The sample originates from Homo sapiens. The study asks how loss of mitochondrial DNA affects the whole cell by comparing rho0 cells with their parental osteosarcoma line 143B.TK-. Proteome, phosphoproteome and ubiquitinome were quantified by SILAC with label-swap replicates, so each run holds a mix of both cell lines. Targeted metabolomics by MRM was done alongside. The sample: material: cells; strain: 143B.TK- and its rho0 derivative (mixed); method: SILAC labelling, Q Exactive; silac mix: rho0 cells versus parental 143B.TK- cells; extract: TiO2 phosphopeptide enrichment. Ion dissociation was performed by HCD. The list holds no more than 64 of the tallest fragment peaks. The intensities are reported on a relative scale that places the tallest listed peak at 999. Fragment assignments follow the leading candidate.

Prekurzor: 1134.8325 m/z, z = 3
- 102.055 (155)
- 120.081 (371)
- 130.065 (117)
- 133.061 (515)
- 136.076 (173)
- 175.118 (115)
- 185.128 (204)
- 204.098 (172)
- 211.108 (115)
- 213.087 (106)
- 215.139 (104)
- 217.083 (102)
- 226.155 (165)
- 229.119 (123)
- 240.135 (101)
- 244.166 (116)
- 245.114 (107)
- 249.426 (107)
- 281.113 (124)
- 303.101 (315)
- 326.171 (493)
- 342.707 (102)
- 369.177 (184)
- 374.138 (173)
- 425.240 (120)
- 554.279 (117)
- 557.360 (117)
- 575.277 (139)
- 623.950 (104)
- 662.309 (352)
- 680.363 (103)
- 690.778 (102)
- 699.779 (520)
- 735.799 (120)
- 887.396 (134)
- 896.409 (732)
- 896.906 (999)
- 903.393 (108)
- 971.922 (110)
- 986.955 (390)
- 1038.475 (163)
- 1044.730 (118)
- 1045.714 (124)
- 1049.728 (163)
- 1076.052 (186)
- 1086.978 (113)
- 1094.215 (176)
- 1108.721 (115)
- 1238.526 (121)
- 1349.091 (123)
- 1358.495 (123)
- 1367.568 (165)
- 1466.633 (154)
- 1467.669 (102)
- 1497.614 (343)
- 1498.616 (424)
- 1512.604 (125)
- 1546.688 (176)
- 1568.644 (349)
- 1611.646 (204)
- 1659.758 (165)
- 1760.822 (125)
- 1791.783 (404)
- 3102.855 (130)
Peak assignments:
896.91	y16 2+ 13C
896.41	y16 2+
133.06	y1
326.17	internal-PDL
1791.78	y16
120.08	imm. F
662.31	y6
1611.65	b14
204.10	y2
1367.57	y12
1038.48	b9
102.06	imm. E
1466.63	y13
575.28	y5
887.40	y16-H2O 2+
1512.60	b13
1238.53	y11
425.24	internal-VPDL
554.28	internal-PDLVE
680.36	internal-PKPEDI
690.78	b12-NH3 2+
Sequence: [+43.0058]-APKPEDIDEEDDDVPDLVENFDEASKNEAN
Assignment confidence: good, 90%
Modifications: carbamylation on the N-terminus
Elemental formula: C141H212N36O62
Cleavages seen: 10 of 29
From protein: Transcription factor BTF3 homolog 4 (BTF3L4, Q96K17)
Neutral mass: 3401.476 Da
Residues whose order the peaks leave open: A1-E9, E10-D13, P15-L17, N20-A24, K26-E28